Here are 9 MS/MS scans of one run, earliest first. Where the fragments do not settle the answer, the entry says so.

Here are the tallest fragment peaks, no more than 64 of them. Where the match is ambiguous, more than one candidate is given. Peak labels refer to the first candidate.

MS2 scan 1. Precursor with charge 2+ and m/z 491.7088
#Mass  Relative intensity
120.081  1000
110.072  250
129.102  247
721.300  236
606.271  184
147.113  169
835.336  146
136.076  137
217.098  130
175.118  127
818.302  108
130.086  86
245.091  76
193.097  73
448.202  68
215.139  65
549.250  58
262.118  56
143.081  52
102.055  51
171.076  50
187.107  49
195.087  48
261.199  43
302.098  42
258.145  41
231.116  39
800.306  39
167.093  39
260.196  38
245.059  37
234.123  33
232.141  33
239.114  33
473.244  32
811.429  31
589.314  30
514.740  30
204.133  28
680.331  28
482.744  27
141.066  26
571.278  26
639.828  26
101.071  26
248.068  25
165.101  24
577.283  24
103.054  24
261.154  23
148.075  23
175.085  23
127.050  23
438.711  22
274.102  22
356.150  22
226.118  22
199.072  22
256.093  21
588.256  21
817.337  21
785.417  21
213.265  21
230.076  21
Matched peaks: 120.081 = imm(F), 129.102 = y1-H2O, 721.300 = y6, 606.271 = y5, 147.113 = y1, 835.336 = y7, 130.086 = y1-NH3, 245.091 = b2-NH3, 448.202 = y3, 549.250 = y4, 262.118 = b2, 102.055 = imm(E), 302.098 = internal D[+57.0215]E, 258.145 = y2-H2O, 234.123 = a2, 274.102 = internal TD[+57.0215], 256.093 = internal TD[+57.0215]-H2O, 588.256 = y5-H2O, 817.337 = y7-H2O, 230.076 = internal ND
Putative peptide: FNDGTD[+57.0215]EK, moderate

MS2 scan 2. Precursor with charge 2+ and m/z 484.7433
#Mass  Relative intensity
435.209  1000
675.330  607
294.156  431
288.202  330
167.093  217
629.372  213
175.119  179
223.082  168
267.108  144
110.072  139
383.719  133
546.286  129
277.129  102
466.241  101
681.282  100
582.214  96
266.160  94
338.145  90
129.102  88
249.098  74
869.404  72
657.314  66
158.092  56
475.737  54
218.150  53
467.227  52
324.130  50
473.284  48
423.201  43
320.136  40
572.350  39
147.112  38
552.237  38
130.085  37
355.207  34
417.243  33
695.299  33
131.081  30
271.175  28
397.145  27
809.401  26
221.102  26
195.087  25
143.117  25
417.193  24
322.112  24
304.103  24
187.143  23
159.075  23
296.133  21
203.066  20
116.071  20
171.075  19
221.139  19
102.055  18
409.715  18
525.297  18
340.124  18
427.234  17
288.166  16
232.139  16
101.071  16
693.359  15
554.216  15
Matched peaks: 435.209 = y6^2+, 675.330 = y5, 294.156 = b2, 288.202 = y2, 175.119 = y1, 110.072 = imm(H), 546.286 = y4, 681.282 = b5, 582.214 = internal H[+57.0215]EEE, 266.160 = a2, 869.404 = y6, 657.314 = y5-H2O, 158.092 = y1-NH3, 475.737 = precursor-H2O^2+, 324.130 = internal H[+57.0215]E, 423.201 = b3, 552.237 = b4, 417.243 = y3, 271.175 = y2-NH3, 296.133 = internal H[+57.0215]E-CO, 102.055 = imm(E)
Putative peptide: VH[+57.0215]EEEIR, high
Intensity explained: 62% | Cleavages seen: 6 of 6

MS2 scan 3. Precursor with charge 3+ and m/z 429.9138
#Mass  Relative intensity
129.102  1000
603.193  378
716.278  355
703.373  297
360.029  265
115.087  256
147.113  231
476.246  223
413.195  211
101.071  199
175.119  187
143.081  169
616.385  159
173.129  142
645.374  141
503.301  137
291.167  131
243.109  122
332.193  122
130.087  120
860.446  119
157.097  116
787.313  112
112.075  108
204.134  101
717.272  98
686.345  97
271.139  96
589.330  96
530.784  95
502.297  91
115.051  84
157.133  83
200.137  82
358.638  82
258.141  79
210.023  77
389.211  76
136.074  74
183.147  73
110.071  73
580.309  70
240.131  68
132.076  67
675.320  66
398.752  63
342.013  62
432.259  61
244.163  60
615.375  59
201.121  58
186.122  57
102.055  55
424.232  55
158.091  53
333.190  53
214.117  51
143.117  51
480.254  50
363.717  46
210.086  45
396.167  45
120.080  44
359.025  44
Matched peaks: 129.102 = y1-H2O, 147.113 = y1, 101.071 = imm(Q), 130.087 = y1-NH3, 860.446 = y7, 530.784 = y9^2+, 258.141 = y2-NH3, 580.309 = y10^2+, 675.320 = y5, 186.122 = y3-NH3^2+, 424.232 = precursor-NH3^3+, 480.254 = y8^2+
Putative peptide: KVTVGKDD[+57.0215]IQK, very low or KVTVGKD[+57.0215]DIQK, very low

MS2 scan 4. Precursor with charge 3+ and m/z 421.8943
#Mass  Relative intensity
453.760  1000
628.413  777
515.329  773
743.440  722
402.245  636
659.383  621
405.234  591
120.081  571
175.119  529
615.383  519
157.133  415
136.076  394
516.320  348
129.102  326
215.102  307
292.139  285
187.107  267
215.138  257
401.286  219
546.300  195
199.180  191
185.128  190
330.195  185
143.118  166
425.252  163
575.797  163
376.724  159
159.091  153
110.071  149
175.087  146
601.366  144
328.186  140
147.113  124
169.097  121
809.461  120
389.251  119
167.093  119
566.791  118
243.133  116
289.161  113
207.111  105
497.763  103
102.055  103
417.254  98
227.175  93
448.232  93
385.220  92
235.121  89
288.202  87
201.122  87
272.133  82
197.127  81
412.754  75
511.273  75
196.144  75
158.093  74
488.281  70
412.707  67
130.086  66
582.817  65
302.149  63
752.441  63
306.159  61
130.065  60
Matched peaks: 453.760 = y7^2+, 405.234 = y6^2+, 175.119 = y1, 615.383 = y5, 215.138 = a2, 401.286 = y3, 575.797 = y9^2+, 110.071 = imm(H), 328.186 = internal VDI, 809.461 = y6, 566.791 = y9-H2O^2+, 243.133 = b2, 102.055 = imm(E), 288.202 = y2, 511.273 = y8^2+, 158.093 = y1-NH3
Putative peptide: LEDPH[+57.0215]VDIIR, moderate or LED[+57.0215]PHVDIIR, very low

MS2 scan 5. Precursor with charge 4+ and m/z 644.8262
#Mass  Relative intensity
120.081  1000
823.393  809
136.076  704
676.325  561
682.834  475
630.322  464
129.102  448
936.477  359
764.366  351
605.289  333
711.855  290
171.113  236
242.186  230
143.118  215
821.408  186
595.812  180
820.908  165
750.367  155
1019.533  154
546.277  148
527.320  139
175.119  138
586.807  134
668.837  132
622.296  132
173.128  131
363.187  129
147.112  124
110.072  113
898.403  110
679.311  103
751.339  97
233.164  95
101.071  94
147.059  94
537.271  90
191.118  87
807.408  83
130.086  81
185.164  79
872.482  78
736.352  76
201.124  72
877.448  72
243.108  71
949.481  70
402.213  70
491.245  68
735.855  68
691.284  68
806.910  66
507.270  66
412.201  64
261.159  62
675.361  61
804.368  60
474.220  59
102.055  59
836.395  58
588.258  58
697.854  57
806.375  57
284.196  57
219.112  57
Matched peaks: 120.081 = imm(F), 823.393 = y7, 136.076 = imm(Y), 676.325 = y6, 682.834 = b12^2+, 129.102 = y1-H2O, 936.477 = y8, 764.366 = b13^2+, 605.289 = y5, 171.113 = b2, 242.186 = internal LK, 143.118 = a2, 821.408 = b14^2+ isotope, 595.812 = b11^2+, 820.908 = b14^2+, 546.277 = b10^2+, 527.320 = b5, 586.807 = b11-H2O^2+, 173.128 = internal TV-CO, 363.187 = y3, 147.112 = y1, 110.072 = imm(H), 233.164 = internal LF-CO, 101.071 = imm(Q), 537.271 = b10-H2O^2+, 191.118 = internal FA-CO, 130.086 = y1-NH3, 201.124 = internal TV, 877.448 = b15^2+, 243.108 = internal NQ, 491.245 = y4, 412.201 = y7^2+, 261.159 = internal LF, 474.220 = y4-NH3, 102.055 = imm(E), 588.258 = y5-NH3, 806.375 = y7-NH3, 284.196 = b3, 219.112 = internal FA
Putative peptide: AVLKDPNDHTVC[+71.0371]YLLFANQSEK, high
Intensity explained: 75% | Cleavages seen: 14 of 21

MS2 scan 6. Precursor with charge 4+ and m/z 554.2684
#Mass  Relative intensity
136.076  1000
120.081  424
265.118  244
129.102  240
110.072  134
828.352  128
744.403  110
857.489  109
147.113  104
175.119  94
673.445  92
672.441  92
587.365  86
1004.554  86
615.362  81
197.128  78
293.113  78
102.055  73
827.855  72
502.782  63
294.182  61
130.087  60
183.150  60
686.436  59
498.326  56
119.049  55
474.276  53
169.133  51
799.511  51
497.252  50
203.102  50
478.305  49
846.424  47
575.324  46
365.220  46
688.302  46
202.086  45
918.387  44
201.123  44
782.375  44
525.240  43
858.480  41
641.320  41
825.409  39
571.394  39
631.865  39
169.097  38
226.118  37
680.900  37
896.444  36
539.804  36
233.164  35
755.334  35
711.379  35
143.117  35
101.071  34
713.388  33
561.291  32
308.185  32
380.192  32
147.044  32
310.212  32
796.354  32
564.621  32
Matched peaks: 136.076 = imm(Y), 120.081 = imm(F), 265.118 = a2, 129.102 = y1-H2O, 110.072 = imm(H), 744.403 = y6, 857.489 = y7, 147.113 = y1, 1004.554 = y8, 615.362 = y5, 293.113 = b2, 102.055 = imm(E), 502.782 = y8^2+, 294.182 = y2, 130.087 = y1-NH3, 478.305 = y4, 846.424 = y15^2+, 365.220 = y3, 782.375 = y14^2+, 641.320 = y17^3+, 308.185 = y5^2+, 380.192 = internal LEH, 564.621 = y15^3+
Putative peptide: YETEKNN[-17.0265]GAGYFLEHLAFK, very low or YETEKN[-17.0265]NGAGYFLEHLAFK, very low

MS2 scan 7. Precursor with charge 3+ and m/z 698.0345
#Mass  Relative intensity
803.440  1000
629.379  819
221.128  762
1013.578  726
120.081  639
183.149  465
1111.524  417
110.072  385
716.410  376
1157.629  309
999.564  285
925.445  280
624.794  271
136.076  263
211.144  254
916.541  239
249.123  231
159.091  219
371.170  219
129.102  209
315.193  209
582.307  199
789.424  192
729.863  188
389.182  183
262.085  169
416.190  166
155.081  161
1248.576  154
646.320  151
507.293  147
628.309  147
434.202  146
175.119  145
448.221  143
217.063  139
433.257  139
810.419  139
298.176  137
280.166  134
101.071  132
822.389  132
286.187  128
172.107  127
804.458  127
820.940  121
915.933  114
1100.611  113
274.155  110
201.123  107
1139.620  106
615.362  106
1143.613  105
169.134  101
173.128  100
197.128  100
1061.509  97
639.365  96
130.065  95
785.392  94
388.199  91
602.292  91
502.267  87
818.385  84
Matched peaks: 803.440 = y7, 629.379 = y5, 221.128 = a2, 1013.578 = y9, 120.081 = imm(F), 183.149 = internal PL-CO, 716.410 = y6, 1157.629 = y11, 211.144 = internal PL, 249.123 = b2, 315.193 = y5^2+, 389.182 = internal PGFS, 416.190 = b5-H2O, 155.081 = internal PG, 507.293 = y9^2+, 434.202 = b5, 433.257 = y3, 298.176 = internal SPL, 280.166 = internal SPL-H2O, 822.389 = b9, 286.187 = y2, 172.107 = y1-NH3, 820.940 = y16-H2O^2+, 1100.611 = y10, 201.123 = internal SL, 1139.620 = y11-H2O, 169.134 = internal PV-CO, 173.128 = internal SL-CO, 197.128 = internal PV, 1061.509 = b12-H2O, 502.267 = internal PGFSL
Putative peptide: TFGGAPGFSLGSPLSSPVFPR[+14.0157], moderate

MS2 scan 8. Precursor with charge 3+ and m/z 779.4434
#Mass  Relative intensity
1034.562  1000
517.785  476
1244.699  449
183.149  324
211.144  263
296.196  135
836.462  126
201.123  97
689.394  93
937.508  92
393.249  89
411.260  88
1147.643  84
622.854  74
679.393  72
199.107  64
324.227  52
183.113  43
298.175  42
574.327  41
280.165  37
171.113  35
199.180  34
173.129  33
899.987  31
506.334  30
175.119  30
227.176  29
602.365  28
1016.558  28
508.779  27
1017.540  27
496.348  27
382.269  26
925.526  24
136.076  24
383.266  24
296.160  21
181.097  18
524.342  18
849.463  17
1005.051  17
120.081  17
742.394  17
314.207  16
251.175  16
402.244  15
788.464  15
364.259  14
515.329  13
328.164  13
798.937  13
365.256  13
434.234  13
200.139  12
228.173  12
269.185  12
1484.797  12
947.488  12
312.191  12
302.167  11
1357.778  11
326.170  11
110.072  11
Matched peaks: 199.180 = a2, 899.987 = y16^2+, 175.119 = y1, 227.176 = b2, 925.526 = y8, 849.463 = y15^2+, 1005.051 = y18^2+, 742.394 = y13^2+, 788.464 = y7, 798.937 = y14^2+, 434.234 = y4, 110.072 = imm(H)
Putative peptide: LLTPITTLTSQQ[+0.9840]IHQILASTR, low or LLTPITTLTSQ[+0.9840]QIHQILASTR, low

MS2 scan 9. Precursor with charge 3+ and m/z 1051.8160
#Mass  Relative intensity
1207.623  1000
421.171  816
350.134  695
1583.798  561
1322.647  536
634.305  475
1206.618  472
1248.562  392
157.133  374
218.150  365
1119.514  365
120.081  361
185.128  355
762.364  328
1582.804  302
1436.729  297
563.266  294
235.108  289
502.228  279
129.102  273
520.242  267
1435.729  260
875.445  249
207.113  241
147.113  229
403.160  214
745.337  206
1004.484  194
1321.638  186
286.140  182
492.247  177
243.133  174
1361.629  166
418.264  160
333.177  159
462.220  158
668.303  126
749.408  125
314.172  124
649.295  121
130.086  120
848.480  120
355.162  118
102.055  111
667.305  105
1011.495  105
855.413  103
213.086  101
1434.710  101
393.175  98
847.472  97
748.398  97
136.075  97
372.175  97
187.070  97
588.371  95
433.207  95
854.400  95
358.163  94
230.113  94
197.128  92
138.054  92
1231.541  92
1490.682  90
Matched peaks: 634.305 = y6, 1248.562 = y11, 157.133 = a2, 218.150 = y2, 1119.514 = y10, 185.128 = b2, 762.364 = y7, 563.266 = y5, 129.102 = y1-H2O, 875.445 = y8, 147.113 = y1, 745.337 = y7-NH3, 1004.484 = y9, 333.177 = y3, 462.220 = y4, 314.172 = b3, 130.086 = y1-NH3, 102.055 = imm(E), 372.175 = internal Q[+0.9840]LE, 358.163 = internal LED, 1231.541 = y11-NH3, 1490.682 = y13
Putative peptide: ALETQMEEMKTQ[+0.9840]LEELEDELQATEDAK, low or ALETQ[+0.9840]MEEMKTQLEELEDELQATEDAK, low

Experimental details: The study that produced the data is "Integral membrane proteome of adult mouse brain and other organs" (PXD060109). In terms of species, the sample is from Mus musculus. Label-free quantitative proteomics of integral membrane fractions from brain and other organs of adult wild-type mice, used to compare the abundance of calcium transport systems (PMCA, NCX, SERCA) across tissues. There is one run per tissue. Sample conditions: genotype: wild type; material: bladder; extract: integral membrane fraction (carbonate-extracted); time: adult. Digestion protease: trypsin.